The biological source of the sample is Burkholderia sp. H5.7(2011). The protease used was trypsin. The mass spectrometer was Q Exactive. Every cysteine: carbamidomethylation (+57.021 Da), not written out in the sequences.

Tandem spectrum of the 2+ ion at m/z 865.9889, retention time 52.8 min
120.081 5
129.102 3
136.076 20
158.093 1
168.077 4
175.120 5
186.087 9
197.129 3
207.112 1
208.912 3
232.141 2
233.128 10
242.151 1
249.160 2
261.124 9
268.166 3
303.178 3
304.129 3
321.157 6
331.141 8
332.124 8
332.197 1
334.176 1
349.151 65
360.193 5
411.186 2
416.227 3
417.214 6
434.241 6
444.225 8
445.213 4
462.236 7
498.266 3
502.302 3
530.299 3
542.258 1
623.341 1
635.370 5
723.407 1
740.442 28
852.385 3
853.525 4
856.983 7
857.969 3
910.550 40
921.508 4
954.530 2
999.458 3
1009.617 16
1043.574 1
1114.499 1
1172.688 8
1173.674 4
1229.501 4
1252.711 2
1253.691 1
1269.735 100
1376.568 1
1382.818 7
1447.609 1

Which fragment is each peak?
175.120 [y1 +R], 232.141 [y2 +G], 303.178 [y3 +A], 740.442 [y7], 853.525 [y8 +L], 910.550 [y9 +G], 1009.617 [y10 +V], 1172.688 [y11 +Y], 1269.735 [y12 +P], 635.370 [y12^2+], 1382.818 [y13 +L], 186.087 [b2 +QG], 349.151 [b3 +Y], 462.236 [b4 +L], 1252.711 [y12-NH3], 168.077 [b2-H2O], 331.141 [b3-H2O], 332.124 [b3-NH3], 444.225 [b4-H2O], 445.213 [b4-NH3], 542.258 [b5-NH3], 158.093 [a2], 321.157 [a3], 434.241 [a4], 856.983 [precursor-H2O^2+], 233.128 [internal-PY-CO], 242.151 [internal-LAG], 261.124 [internal-PY], 268.166 [internal-GLP], 334.176 [internal-GYL], 360.193 [internal-PYV], 417.214 [internal-PYVG], 530.299 [internal-PYVGL], 136.076 [imm. Y]

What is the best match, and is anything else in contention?
QGYLPYVGLPNILAGR
How sure: 99%

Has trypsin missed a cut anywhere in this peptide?
The peptide contains none.

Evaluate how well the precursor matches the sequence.
Since the calculated m/z is 865.9830, the error works out to +6.8 ppm.

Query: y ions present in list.
y1, y2, y3, y7, y8, y9, y10, y11, y12 and y13.